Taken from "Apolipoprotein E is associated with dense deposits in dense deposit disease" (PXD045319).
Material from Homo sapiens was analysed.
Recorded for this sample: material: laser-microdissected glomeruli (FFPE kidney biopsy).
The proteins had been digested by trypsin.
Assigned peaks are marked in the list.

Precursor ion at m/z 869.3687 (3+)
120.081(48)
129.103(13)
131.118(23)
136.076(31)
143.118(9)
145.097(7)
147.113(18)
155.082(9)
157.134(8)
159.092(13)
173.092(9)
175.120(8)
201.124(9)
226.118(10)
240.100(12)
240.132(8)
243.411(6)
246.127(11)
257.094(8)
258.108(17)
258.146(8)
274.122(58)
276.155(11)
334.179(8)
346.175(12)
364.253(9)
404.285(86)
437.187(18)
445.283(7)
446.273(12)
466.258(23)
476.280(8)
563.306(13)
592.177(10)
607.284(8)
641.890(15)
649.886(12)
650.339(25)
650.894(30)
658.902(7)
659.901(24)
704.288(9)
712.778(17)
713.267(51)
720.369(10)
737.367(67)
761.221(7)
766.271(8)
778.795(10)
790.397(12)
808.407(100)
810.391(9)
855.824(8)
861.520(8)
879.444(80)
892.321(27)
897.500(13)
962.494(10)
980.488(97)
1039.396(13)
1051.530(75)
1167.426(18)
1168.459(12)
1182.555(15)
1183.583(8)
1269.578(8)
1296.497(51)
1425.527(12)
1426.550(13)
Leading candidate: unassigned